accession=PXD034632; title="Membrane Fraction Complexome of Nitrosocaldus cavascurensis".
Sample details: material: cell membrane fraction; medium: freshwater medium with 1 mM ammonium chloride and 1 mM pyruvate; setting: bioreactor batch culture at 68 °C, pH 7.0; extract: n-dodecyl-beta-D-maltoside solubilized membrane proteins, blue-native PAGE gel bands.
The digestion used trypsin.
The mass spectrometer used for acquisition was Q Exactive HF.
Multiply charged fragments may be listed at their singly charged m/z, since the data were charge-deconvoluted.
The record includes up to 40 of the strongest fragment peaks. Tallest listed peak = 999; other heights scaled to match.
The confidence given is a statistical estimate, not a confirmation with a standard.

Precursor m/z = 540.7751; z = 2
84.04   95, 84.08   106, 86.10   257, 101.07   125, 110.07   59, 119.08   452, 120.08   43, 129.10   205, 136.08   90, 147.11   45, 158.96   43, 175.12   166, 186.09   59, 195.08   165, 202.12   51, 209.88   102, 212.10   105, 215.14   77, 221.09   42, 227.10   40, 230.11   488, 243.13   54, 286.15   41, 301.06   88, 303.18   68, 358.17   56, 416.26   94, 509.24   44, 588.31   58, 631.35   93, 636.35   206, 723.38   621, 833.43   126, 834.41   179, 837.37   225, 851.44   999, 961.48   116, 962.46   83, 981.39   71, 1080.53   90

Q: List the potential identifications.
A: TQQSGYLQR [99%]

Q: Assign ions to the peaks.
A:
84.04 immonium Q-NH3
86.10 immonium L/I
101.07 immonium Q
136.08 immonium Y
175.12 y1
202.12 a2
212.10 b2-H2O
221.09 internal GY
230.11 b2
286.15 y2-NH3
303.18 y2
358.17 b3
416.26 y3
636.35 y5
723.38 y6
833.43 y7-H2O
834.41 y7-NH3
851.44 y7
961.48 y8-H2O
962.46 y8-NH3

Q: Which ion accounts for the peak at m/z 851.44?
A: m/z 851.44 represents y7, namely the last 7 residues (QSGYLQR), charge 1+.

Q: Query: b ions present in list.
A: b2 and b3.

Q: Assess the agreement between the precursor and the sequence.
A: The m/z calculates to 540.7753, so the error is -0.3 ppm.